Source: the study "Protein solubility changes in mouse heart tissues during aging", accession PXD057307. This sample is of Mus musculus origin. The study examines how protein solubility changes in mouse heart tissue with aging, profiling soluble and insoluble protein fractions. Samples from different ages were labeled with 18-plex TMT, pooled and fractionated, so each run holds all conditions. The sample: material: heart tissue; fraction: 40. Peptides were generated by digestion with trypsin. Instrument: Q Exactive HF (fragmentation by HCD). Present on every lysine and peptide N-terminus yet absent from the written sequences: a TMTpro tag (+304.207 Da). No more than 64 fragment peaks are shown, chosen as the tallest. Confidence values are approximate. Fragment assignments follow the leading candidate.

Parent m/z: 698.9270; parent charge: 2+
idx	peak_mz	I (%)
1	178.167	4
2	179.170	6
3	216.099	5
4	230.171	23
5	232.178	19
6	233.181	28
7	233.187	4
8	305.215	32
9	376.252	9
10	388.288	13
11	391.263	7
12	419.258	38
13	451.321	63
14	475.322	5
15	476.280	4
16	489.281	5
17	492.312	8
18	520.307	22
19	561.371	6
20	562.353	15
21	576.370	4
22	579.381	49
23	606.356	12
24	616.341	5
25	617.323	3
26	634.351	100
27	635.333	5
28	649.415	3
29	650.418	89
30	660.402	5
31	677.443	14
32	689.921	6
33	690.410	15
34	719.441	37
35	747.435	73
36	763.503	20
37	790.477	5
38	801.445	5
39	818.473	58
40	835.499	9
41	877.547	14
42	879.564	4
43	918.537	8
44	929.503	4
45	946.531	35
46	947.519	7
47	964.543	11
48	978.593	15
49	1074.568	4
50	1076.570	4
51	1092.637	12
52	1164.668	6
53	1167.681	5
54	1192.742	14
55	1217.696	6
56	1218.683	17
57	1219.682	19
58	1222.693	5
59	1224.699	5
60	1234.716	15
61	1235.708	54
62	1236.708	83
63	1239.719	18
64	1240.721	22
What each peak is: y1 = 451.321, y2 = 579.381, y3 = 650.418, y4 = 763.503, y5 = 877.547, y6 = 978.593, b1 = 419.258, b2 = 520.307, b3 = 634.351, b4 = 747.435, b5 = 818.473, b6 = 946.531, y2-18 = 561.371, y2-17 = 562.353, b3-18 = 616.341, b3-17 = 617.323, b5-17 = 801.445, b6-17 = 929.503, a1 = 391.263, a2 = 492.312, a3 = 606.356, a4 = 719.441, a5 = 790.477, a6 = 918.537, parent-18^2 = 689.921, parent-17^2 = 690.410, internal TN = 216.099, intact tag = 305.215
Interpretation: NTNIAQK
Estimated confidence: 0.99
Modified residues: only the fixed ones; Formula: C48[13C]14H107N13[15N]4O18; Calculated monoisotopic mass: 1395.8331 Da; Cleavages seen: 6 of 6; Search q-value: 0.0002; Source protein: Desmoplakin (Dsp, E9Q557); Organism: Mus musculus; Residues whose order the peaks leave open: none